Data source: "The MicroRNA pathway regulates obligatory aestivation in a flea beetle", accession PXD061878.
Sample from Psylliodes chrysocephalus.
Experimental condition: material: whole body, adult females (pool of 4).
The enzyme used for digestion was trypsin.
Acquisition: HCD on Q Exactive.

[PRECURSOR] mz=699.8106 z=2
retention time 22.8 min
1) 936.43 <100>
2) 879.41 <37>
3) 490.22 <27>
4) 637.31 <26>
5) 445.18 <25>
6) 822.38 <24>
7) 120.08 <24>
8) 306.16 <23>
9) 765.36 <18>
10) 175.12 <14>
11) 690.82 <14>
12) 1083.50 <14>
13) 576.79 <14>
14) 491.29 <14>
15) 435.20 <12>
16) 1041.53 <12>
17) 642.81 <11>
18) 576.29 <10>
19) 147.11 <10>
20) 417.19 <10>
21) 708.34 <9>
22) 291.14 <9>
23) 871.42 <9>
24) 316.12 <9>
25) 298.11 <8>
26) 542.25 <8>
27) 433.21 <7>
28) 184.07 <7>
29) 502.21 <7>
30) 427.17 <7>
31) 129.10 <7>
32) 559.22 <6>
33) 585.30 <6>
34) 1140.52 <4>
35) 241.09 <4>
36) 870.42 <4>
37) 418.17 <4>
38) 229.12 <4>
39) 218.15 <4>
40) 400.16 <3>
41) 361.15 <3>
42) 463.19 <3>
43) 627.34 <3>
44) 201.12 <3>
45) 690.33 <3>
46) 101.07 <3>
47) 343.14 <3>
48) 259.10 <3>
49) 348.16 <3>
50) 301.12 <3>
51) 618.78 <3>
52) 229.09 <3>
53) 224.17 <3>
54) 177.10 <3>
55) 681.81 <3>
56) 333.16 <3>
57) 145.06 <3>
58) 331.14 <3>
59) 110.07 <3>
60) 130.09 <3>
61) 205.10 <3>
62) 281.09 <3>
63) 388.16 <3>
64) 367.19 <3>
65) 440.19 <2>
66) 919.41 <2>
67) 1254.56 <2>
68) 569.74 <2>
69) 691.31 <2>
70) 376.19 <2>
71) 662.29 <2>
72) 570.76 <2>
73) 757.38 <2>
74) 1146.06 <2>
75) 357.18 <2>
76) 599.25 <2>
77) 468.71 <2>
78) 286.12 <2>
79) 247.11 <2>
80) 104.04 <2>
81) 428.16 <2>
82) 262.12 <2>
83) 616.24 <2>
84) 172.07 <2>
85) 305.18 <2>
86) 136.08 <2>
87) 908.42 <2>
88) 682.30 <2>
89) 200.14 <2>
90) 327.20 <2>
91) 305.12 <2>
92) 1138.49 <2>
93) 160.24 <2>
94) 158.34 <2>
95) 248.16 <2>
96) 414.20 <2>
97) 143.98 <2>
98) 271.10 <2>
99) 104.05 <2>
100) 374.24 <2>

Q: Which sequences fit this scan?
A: GSGGGFGGGGAFGGSNR (99%)

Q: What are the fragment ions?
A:
- 936.43: y_11
- 879.41: y_10
- 637.31: y_6
- 445.18: b_6-18
- 822.38: y_9
- 120.08: Imm-F
- 765.36: y_8
- 175.12: y_1
- 1083.50: y_12
- 435.20: a_6
- 708.34: y_7
- 316.12: b_5
- 298.11: b_5-18
- 542.25: y_12(2+)
- 433.21: y_4
- 184.07: b_3-18
- 502.21: b_7-18
- 559.22: b_8-18
- 1140.52: y_13
- 241.09: b_4-18
- 463.19: b_6
- 690.33: y_7-18
- 259.10: b_4
- 618.78: y_15-18(2+)
- 229.09: GGGG internal
- 177.10: GF-28 internal
- 333.16: GGAF internal
- 145.06: b_2
- 205.10: GF internal
- 1254.56: y_15
- 376.19: y_3
- 662.29: y_16-18(2+)
- 570.76: y_13(2+)
- 468.71: y_11(2+)
- 262.12: GGF internal
- 616.24: b_9-18
- 172.07: GGG internal

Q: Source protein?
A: K Homology domain-containing protein (PSYICH_LOCUS11688, A0A9P0GCQ7), residues 262 to 278.

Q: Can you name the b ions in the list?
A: b2, b4, b5 and b6.

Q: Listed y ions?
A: y1, y3, y4, y6, y7, y8, y9, y10, y11, y12, y13 and y15.

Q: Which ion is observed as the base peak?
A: The ion y_11 accounts for m/z 936.43: the last 11 residues (GGGGAFGGSNR), charge 1+.